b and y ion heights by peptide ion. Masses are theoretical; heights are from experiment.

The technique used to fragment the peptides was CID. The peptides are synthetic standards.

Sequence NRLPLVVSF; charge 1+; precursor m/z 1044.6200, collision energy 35
[352.1867, 2] <y3>; [384.2354, 20] <b3>; [451.2551, 1] <y4>
[481.2881, 2] <b4>; [564.3392, 4] <y5>; [594.3722, 15] <b5>
[661.3920, 43] <y6>; [693.4406, 25] <b6>; [774.4760, 31] <y7>
[792.5090, 50] <b7>; [879.5411, 100] <b8>; [930.5771, 23] <y8>

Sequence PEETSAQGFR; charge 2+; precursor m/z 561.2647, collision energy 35
[175.1190, 6] <y1>; [227.1026, 33] <b2>; [322.1874, 3] <y2>
[356.1452, 24] <b3>; [379.2088, 21] <y3>; [383.6957, 1] <y7^2>
[448.2170, 3] <y8^2>; [457.1929, 15] <b4>; [507.2674, 21] <y4>
[512.7383, 47] <y9^2>; [544.2249, 22] <b5>; [578.3045, 25] <y5>
[615.2620, 4] <b6>; [665.3365, 42] <y6>; [743.3206, 8] <b7>
[766.3842, 65] <y7>; [800.3421, 10] <b8>; [895.4268, 100] <y8>
[947.4105, 3] <b9>; [1024.4694, 25] <y9>

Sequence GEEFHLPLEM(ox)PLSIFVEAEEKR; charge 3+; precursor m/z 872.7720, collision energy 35
[303.2139, 3] <y2>; [504.2614, 3] <y8^2>; [561.2991, 3] <y4>
[600.2413, 12] <b5>; [604.3195, 2] <y10^2>; [632.3362, 7] <y5>
[648.8001, 2] <b11^2>; [705.3421, 5] <b12^2>; [709.3879, 8] <y12^2>
[713.3253, 46] <b6>; [748.8582, 3] <b13^2>; [761.3788, 10] <y6>
[782.9056, 10] <y13^2>; [805.4001, 5] <b14^2>; [810.3781, 7] <b7>
[847.4269, 5] <y14^2>; [860.4472, 10] <y7>; [923.4622, 3] <b8>
[928.4686, 3] <b16^2>; [952.4953, 100] <y16^2>; [992.9899, 3] <b17^2>
[1007.5156, 15] <y8>; [1009.0374, 20] <y17^2>; [1052.5048, 5] <b9>
[1077.5668, 10] <y18^2>; [1093.0298, 3] <b19^2>; [1120.5997, 7] <y9>
[1151.1011, 3] <y19^2>; [1157.5510, 5] <b20^2>; [1199.5402, 7] <b10>
[1207.6317, 10] <y10>; [1417.7686, 3] <y12>

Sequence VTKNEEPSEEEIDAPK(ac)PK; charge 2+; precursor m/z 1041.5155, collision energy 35
[414.2711, 2] <y3>; [443.2613, 3] <b4>; [511.3239, 8] <y4>
[572.3038, 5] <b5>; [582.3610, 44] <y5>; [697.3879, 9] <y6>
[701.3464, 21] <b6>; [798.3992, 2] <b7>; [810.4720, 5] <y7>
[919.9363, 2] <b16^2>; [939.5146, 7] <y8>; [941.4575, 20] <y16^2>
[968.4627, 1] <b17^2>; [991.9813, 4] <y17^2>; [1014.4738, 6] <b9>
[1068.5571, 8] <y9>; [1143.5165, 4] <b10>; [1197.5997, 2] <y10>
[1272.5590, 4] <b11>; [1284.6318, 4] <y11>; [1381.6846, 100] <y12>
[1385.6431, 4] <b12>; [1500.6700, 47] <b13>; [1510.7272, 16] <y13>
[1571.7072, 8] <b14>; [1639.7698, 9] <y14>; [1753.8126, 10] <y15>
[1838.8655, 6] <b16>

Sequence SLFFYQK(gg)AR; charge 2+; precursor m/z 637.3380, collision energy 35
[201.1234, 5] <b2>; [246.1561, 7] <y2>; [348.1918, 17] <b3>
[390.2116, 3] <y5^2>; [463.7458, 8] <y6^2>; [488.2939, 20] <y3>
[495.2602, 7] <b4>; [537.2800, 100] <y7^2>; [593.8220, 3] <y8^2>
[616.3525, 33] <y4>; [658.3235, 4] <b5>; [779.4158, 54] <y5>
[786.3821, 4] <b6>; [926.4843, 37] <y6>; [1028.5200, 7] <b7>
[1073.5527, 11] <y7>; [1099.5571, 7] <b8>

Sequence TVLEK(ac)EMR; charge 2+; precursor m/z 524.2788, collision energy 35
[175.1190, 3] <y1>; [201.1234, 22] <b2>; [306.1594, 8] <y2>
[314.2074, 7] <b3>; [424.2207, 88] <y6^2>; [435.2020, 7] <y3>
[443.2500, 6] <b4>; [473.7549, 3] <y7^2>; [605.3076, 14] <y4>
[613.3555, 3] <b5>; [734.3502, 24] <y5>; [742.3981, 6] <b6>
[847.4342, 100] <y6>; [873.4387, 5] <b7>

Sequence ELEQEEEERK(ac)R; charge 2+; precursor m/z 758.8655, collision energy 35
[243.1339, 2] <b2>; [345.2245, 19] <y2>; [372.1765, 4] <b3>
[380.2090, 8] <y5^2>; [444.7303, 31] <y6^2>; [500.2351, 9] <b4>
[501.3256, 38] <y3>; [509.2516, 11] <y7^2>; [573.2809, 44] <y8^2>
[586.7570, 7] <b9^2>; [629.2777, 10] <b5>; [630.3682, 44] <y4>
[637.8022, 15] <y9^2>; [694.3442, 100] <y10^2>; [887.3629, 4] <b7>
[888.4534, 10] <y6>; [1016.4055, 5] <b8>; [1017.4960, 3] <y7>
[1172.5066, 7] <b9>; [1342.6121, 20] <b10>

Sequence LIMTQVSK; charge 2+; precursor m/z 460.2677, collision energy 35
[227.1754, 26] <b2>; [234.1448, 2] <y2>; [347.1836, 2] <y6^2>
[358.2159, 3] <b3>; [562.3195, 11] <y5>; [686.3906, 2] <b6>
[693.3600, 100] <y6>; [773.4226, 2] <b7>; [806.4440, 2] <y7>

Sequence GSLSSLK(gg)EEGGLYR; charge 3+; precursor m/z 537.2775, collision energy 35
[175.1190, 2] <y1>; [258.1448, 2] <b3>; [283.1583, 3] <y5^2>
[338.1823, 14] <y2>; [345.1768, 6] <b4>; [347.6796, 3] <y6^2>
[394.2191, 3] <b7^2>; [412.2009, 9] <y7^2>; [432.2089, 3] <b5>
[451.2664, 6] <y3>; [458.7404, 3] <b8^2>; [508.2878, 15] <y4>
[523.2617, 23] <b9^2>; [545.2930, 3] <b6>; [551.7724, 3] <b10^2>
[565.3093, 42] <y5>; [589.8118, 23] <y9^2>; [633.3279, 24] <y10^2>
[636.8251, 2] <b12^2>; [676.8439, 100] <y11^2>; [694.3519, 12] <y6>
[733.3859, 21] <y12^2>; [787.4308, 8] <b7>; [823.3945, 6] <y7>
[916.4734, 3] <b8>